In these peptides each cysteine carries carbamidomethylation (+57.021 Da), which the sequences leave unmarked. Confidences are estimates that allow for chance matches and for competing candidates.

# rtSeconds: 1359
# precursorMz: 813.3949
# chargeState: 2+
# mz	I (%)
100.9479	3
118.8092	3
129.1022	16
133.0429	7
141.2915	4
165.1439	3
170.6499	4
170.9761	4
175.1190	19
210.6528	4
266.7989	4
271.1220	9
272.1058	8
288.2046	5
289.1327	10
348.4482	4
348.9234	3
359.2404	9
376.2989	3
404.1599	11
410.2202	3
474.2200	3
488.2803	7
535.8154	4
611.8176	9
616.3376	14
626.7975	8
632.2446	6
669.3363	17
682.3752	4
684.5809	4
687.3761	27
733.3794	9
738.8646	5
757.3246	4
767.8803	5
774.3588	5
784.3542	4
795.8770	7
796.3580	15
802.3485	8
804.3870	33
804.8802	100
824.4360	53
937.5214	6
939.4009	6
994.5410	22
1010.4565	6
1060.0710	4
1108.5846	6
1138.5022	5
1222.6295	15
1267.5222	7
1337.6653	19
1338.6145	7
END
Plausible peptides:
- CKDNNGIHAQEALR [99%]
Mods: only the fixed ones
Bonds covered: 13 of 13
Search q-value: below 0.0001
Precursor neutral mass: 1624.775 Da
Residues whose order the peaks leave open: none
Interpreted peaks:
a1: 133.04
y1: 175.12
b2-H2O: 271.12
b2-NH3: 272.11
y2: 288.20
b2: 289.13
y3: 359.24
b3: 404.16
y4: 488.28
y11 2+: 611.82
y5: 616.34
b5: 632.24
y12 2+: 669.34
y6: 687.38
y13 2+: 733.38
a7: 774.36
b7: 802.35
parent-H2O 2+: 804.39
parent-NH3 2+: 804.88
y7: 824.44
y8: 937.52
b8: 939.40
y9: 994.54
y10: 1108.58
b10: 1138.50
y11: 1222.63
y12: 1337.67

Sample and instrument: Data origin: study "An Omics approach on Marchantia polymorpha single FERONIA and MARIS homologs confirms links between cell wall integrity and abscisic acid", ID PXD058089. This one is from Marchantia polymorpha. Sample details: run type: fraction series; material: thallus with rhizoids; pooled conditions: Tak-1, Tak-2, Mpfer-1, Mpmri-1; extract: strong cation exchange fractionation; fraction: SCX fraction 8. Protease: trypsin. Instrument = Q Exactive Plus; fragmentation = HCD.